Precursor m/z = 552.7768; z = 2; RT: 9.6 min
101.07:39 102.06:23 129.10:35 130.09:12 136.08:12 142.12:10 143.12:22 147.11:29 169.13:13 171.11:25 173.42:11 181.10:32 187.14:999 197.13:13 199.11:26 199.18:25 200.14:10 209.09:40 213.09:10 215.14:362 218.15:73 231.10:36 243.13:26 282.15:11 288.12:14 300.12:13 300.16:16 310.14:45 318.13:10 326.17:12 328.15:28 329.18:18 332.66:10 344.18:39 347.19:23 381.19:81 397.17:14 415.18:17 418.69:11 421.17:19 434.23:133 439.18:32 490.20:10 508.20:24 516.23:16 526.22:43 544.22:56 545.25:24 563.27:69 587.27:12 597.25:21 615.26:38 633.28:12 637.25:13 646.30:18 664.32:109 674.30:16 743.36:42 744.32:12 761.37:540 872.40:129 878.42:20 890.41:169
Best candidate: TLEPTESEAK
P(correct): 99%
Formula: C46H77N11O20
Monoisotopic mass: 1103.5346 Da
Precursor mass error: +4.0 ppm
Bonds covered: 8 of 9
Precursor neutral mass: 1103.539 Da
Specificity: one end was not made by the enzyme
Order not shown by the fragments: T1-L2
Explained peaks:
ion	m/z
imm. E	102.06
y1-H2O	129.10
y1-NH3	130.09
y1	147.11
internal PT-CO	171.11
internal PT-H2O	181.10
a2	187.14
b2-H2O	197.13
internal PT	199.11
y2-H2O	200.14
internal TE-H2O	213.09
b2	215.14
y2	218.15
internal TE	231.10
internal LE	243.13
internal SEA	288.12
internal TES-H2O	300.12
internal EPT-H2O	310.14
internal TES	318.13
b3-H2O	326.17
internal EPT	328.15
y3-H2O	329.18
y6^2	332.66
b3	344.18
y3	347.19
y7^2	381.19
internal PTES	415.18
y4	434.23
internal PTESE	544.22
y5-H2O	545.25
y5	563.27
internal PTESEA	615.26
y6-H2O	646.30
y6	664.32
y7-H2O	743.36
y7	761.37
y8-H2O	872.40
y8	890.41

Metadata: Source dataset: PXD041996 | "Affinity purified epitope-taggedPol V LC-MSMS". The sample was obtained from Arabidopsis thaliana. Experimental condition: strain: T87 cell line; material: cultured cells; genotype: stably expressing 3xFLAG-10xHis-NRPE1 and GFP; extract: anti-FLAG affinity purified Pol V complex; medium: JPL3 medium. The proteins had been digested by trypsin. The mass spectrometer used was Q Exactive, with HCD as the fragmentation method.